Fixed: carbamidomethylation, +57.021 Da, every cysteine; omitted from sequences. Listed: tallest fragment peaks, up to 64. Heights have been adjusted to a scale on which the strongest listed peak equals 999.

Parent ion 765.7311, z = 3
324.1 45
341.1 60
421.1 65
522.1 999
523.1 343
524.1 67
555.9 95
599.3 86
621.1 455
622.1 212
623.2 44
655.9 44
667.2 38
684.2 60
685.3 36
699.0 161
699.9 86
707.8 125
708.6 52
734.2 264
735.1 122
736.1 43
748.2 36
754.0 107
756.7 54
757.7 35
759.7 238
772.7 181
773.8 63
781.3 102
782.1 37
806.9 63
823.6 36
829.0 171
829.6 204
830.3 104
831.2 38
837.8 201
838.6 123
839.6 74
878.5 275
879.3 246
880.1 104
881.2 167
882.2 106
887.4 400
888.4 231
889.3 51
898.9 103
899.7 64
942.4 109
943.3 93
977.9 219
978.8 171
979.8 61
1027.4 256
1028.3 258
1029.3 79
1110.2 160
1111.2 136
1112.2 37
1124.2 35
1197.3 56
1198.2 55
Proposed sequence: QLVASGKPENFGGEFLVPSYR
Estimated confidence: 99%
Mods: none | Calculated mass: 2294.1695 Da | Explained intensity: 59% | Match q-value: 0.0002 | Neutral mass: 2294.171 Da | Order taken from the database: Q1-L2, P8-F11, G12-E14, P18-R21
Marked peaks: {"b(3)-NH3": 324.1, "b(3)": 341.1, "y(4)": 522.1, "y(4)+i": 523.1, "b(6)": 555.9, "y(5)": 621.1, "y(5)+i": 622.1, "b(7)-NH3": 667.2, "b(7)": 684.2, "b(14)^2": 707.8, "y(6)": 734.2, "y(6)+i": 735.1, "p-H2O^3": 759.7, "b(8) or b(15)^2": 781.3, "b(16)-H2O^2": 829.0, "b(16)^2": 837.8, "b(17)-H2O^2": 878.5, "y(7)": 881.2, "y(7)+i": 882.2, "b(17)^2": 887.4, "y(16)^2": 898.9, "y(17)^2": 942.4, "y(18)^2": 977.9, "y(19)^2": 1027.4, "y(10)": 1124.2}

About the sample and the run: The protease used was trypsin. Acquired with CID fragmentation. The fragment scans are low resolution (about ±0.5 m/z).